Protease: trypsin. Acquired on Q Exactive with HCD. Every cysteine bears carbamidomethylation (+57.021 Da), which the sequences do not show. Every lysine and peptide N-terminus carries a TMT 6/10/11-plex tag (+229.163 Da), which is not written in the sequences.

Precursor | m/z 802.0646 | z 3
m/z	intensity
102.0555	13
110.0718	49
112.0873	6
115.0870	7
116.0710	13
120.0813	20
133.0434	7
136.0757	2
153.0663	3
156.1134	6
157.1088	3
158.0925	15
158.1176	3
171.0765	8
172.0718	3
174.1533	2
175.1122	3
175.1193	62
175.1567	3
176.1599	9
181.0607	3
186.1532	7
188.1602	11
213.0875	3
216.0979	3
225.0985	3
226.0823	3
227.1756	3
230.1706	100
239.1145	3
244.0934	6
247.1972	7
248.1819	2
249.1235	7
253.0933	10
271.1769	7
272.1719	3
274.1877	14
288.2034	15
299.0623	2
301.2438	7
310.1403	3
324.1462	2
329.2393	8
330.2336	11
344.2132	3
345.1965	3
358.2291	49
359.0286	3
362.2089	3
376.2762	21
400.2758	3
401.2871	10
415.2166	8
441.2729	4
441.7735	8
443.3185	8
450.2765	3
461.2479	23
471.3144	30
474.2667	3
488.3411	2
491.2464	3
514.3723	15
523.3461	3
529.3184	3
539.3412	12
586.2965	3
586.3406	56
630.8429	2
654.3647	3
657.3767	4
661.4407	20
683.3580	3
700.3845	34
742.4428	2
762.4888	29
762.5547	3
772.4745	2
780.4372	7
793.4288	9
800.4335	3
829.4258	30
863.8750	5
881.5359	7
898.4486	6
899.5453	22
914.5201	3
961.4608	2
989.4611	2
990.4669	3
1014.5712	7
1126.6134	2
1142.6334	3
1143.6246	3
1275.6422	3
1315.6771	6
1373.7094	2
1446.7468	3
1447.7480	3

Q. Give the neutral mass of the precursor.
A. 2403.172 Da. Working: subtract the proton mass 1.00728 from the m/z, then multiply by 3.

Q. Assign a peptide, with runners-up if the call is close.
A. {"QIDNECTGNEDHTFLILR": 0.99}

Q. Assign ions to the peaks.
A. {"imm E": 102.0555, "imm H": 110.0718, "imm R-NH3": 112.0873, "imm F": 120.0813, "imm C(cam)": 133.0434, "y1-H2O": 157.1088, "y1-NH3": 158.0925, "internal GN": 172.0718, "y1": 175.1193, "internal NE-CO": 216.0979, "internal DH-CO": 225.0985, "internal NE-H2O": 226.0823, "internal LI": 227.1756, "whole tag": 230.1706, "internal HT": 239.1145, "internal NE": 244.0934, "internal TF": 249.1235, "internal DH": 253.0933, "y2-NH3": 271.1769, "y2": 288.2034, "a1": 330.2336, "b1": 358.2291, "internal TFL": 362.2089, "y3": 401.2871, "y7-H2O 2+": 441.2729, "a2": 443.3185, "y7 2+": 450.2765, "b2": 471.3144, "y4": 514.3723, "b3": 586.3406, "y5": 661.4407, "b4-NH3": 683.3580, "b4": 700.3845, "y6": 762.4888, "b5": 829.4258, "y7-H2O": 881.5359, "y7": 899.5453, "a6": 961.4608, "b6": 989.4611, "b6 M+1": 990.4669, "y8": 1014.5712, "y9": 1143.6246}

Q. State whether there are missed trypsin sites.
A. There are none.

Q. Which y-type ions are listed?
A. y1, y2, y3, y4, y5, y6, y7, y8 and y9.

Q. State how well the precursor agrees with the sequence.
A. Theoretical m/z = 802.0637, thus error = +1.2 ppm.